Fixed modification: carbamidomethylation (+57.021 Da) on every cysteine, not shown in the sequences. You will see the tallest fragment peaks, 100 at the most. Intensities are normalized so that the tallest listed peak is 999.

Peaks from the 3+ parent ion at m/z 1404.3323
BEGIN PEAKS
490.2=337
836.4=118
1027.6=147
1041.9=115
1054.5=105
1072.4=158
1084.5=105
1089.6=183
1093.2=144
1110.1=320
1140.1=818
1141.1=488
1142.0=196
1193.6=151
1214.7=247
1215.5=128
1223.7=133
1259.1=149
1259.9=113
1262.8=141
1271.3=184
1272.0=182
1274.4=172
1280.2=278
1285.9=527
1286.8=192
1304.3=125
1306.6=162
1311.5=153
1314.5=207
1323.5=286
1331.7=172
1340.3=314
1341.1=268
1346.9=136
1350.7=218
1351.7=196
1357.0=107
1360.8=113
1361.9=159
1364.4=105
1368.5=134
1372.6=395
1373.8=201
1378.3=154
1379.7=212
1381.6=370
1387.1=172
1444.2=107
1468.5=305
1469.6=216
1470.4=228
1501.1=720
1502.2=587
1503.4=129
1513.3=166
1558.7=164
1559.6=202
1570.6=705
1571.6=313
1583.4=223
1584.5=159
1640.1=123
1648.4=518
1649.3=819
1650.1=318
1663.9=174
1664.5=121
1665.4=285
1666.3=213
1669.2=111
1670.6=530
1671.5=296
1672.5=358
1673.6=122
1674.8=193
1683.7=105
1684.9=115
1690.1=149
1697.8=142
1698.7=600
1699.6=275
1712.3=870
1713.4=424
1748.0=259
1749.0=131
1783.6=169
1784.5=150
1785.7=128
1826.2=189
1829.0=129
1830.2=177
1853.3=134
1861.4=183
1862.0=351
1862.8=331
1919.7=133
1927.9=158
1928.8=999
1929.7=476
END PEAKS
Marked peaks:
y4: 490.2
y11: 1311.5
y15: 1670.6
y16: 1783.6
y23^2: 1274.4
y27^2: 1513.3
y28^2: 1570.6
y30^2: 1648.4
y31^2: 1697.8
y33^2: 1829.0
y35^2: 1927.9
y35^3: 1285.9
y36^3: 1323.5
y37^3: 1361.9
b11: 1072.4
b16: 1663.9
b23^2: 1214.7
b24^2: 1271.3
b25^2: 1314.5
b34^2: 1826.2
b35^2: 1861.4
b11-H2O: 1054.5
y15 iso1: 1671.5
y16 iso1: 1784.5
Sequence: GADIPTYVVGVNAQDYDHDVANIISNASCTTN[Deamidated]CLAPFVK (0.80); GADIPTYVVGVNAQDYDHDVANIISN[Deamidated]ASCTTNCLAPFVK (0.05)
Measured neutral mass: 4209.975 Da

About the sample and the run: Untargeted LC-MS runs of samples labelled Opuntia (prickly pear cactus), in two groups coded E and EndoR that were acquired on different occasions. Protease: trypsin. The data were collected using CID fragmentation. Fragment m/z values are accurate only to about 0.5.